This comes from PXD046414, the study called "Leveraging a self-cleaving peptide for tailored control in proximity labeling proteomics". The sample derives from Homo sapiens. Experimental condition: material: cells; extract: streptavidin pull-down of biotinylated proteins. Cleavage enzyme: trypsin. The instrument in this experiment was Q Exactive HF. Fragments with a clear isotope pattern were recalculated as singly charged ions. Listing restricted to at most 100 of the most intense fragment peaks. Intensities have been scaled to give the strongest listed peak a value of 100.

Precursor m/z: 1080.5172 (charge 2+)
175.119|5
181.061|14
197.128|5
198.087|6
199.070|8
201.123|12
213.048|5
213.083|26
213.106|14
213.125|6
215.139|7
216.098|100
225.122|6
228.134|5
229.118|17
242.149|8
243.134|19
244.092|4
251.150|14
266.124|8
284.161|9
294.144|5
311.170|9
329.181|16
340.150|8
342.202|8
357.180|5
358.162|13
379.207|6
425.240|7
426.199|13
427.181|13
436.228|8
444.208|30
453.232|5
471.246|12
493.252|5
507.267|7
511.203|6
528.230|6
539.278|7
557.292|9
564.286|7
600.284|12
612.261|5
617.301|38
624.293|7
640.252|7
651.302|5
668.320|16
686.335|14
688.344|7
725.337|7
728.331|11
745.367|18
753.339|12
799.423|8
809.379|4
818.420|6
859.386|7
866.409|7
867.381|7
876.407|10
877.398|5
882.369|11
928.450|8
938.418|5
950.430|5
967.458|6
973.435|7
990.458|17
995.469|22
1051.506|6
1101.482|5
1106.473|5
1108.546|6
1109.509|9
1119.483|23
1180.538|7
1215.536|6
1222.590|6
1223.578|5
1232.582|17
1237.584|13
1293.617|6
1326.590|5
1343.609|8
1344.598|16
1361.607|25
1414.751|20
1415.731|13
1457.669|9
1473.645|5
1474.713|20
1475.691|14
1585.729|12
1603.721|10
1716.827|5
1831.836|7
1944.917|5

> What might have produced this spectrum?
SQLDLELEIENMGAHLNAY
Chance of being right: 0.99
Also possible: nothing close

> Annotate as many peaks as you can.
ion	m/z
b2	216.10
y5	617.30
b4	444.21
y12	1361.61
y10	1119.48
y13	1474.71
internal-LE	243.13
y7	745.37
y11	1232.58
internal-LD	229.12
y9	990.46
b3	329.18
y12-17	1344.60
b6-18	668.32
internal-HL	251.15
b6	686.34
b4-17	427.18
internal-DLE	358.16
b4-18	426.20
y14-18	1585.73
y5-17	600.28
internal-LD-28	201.12
internal-LDLE	471.25
y7-17	728.33
y14	1603.72
y8	876.41
b3-18	311.17
y13-17	1457.67
b5	557.29
b2-17	199.07
y12-18	1343.61
b7	799.42
internal-QL	242.15
internal-LDL	342.20
internal-DLE-18	340.15
internal-GAH	266.12
b8	928.45
internal-AHLN	436.23
b5-18	539.28
y6	688.34
y16	1831.84
y8-17	859.39
internal-LE-28	215.14
y9-17	973.44
y11-17	1215.54
internal-LE-18	225.12
internal-GAHL	379.21
b2-18	198.09
y10-18	1101.48
y15	1716.83
y17	1944.92
internal-LN	228.13
internal-EN	244.09

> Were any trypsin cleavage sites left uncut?
Count: 0.

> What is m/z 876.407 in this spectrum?
That's y8 at m/z 876.407, in other words the last 8 residues (MGAHLNAY), charge 1+.